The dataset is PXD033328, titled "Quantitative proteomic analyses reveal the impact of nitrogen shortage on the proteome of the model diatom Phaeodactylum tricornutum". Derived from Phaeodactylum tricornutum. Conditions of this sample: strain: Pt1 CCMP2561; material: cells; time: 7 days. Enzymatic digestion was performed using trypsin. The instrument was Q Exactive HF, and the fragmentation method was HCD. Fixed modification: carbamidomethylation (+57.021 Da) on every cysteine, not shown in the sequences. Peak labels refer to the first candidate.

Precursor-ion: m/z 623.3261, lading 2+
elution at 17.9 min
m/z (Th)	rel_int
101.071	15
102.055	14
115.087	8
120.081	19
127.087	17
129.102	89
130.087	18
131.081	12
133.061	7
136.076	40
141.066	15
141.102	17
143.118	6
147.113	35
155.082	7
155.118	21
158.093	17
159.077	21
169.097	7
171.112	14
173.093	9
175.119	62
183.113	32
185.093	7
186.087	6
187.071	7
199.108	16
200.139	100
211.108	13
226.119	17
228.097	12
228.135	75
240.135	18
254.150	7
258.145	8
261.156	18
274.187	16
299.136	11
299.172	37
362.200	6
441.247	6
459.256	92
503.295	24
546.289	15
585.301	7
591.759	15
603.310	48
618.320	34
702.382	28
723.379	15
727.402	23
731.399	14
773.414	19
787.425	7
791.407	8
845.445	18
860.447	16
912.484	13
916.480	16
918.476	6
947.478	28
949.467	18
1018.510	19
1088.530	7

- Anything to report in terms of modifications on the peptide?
  No reportable modification.

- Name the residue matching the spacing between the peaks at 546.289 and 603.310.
  The gap is 57.021, which matches glycine (G), residue mass 57.021.

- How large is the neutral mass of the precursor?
  1244.638 Da, calculated as (m/z − 1.00728) × 2.

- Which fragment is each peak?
  - y1 +K, 147.113
- y3 +GG, 261.156
- y4 +T, 362.200
- y5 +P, 459.256
- y6 +S, 546.289
- y7 +G, 603.310
- y8 +V, 702.382
- y9 +A, 773.414
- y10 +S, 860.447
- y11 +S, 947.478
- y12 +A, 1018.510
- b2 +NL, 228.135
- b3 +A, 299.172
- y1-H2O, 129.102
- y1-NH3, 130.087
- y5-H2O, 441.247
- y7-H2O, 585.301
- b2-NH3, 211.108
- a2, 200.139
- int(AS-CO), 131.081
- int(AS-H2O), 141.066
- int(AV-CO), 143.118
- int(AS), 159.077
- int(AV), 171.112
- int(SP), 185.093
- int(PT), 199.108
- int(SAV-H2O), 240.135
- int(SAV), 258.145

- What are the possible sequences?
  NLASSAVGSPTGGK (0.99)

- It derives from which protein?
  WW domain-containing protein (PHATR_43786, B5Y5W1), residues 183 to 196.